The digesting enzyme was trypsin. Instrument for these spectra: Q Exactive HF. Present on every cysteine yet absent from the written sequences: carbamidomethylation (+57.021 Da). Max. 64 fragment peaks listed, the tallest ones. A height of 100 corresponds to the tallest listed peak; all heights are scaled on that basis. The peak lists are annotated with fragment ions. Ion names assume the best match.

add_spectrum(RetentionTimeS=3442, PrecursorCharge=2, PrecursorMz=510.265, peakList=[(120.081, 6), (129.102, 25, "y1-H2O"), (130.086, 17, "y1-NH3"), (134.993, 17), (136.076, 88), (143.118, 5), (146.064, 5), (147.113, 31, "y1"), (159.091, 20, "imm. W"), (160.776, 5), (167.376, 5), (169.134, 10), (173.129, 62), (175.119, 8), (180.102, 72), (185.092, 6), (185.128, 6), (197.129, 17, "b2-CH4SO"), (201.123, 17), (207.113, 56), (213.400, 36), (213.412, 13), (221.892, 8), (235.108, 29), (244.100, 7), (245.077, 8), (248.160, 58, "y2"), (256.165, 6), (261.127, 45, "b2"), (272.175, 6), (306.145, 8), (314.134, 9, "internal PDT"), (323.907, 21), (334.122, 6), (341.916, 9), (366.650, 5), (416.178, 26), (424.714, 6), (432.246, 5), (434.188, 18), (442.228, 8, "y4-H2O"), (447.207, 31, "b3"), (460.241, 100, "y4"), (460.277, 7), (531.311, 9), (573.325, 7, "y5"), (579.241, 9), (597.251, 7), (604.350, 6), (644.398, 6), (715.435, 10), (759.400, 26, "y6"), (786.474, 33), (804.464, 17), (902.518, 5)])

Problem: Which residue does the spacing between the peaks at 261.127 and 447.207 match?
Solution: The gap comes to 186.080. The residue that fits is tryptophan (W), residue mass 186.079.

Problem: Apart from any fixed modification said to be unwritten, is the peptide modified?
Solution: The answer is yes: oxidation on M2.

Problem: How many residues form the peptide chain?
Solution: It has 8 residues.

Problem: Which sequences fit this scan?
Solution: LM[+15.9949]WIPDTK
Confidence: very high, 99%
Looks chimeric with: AYAALAALEK (2+), giving b2 235.108, b3 306.145, y4 460.277, y5 531.311, y6 644.398, y7 715.435, y8 786.474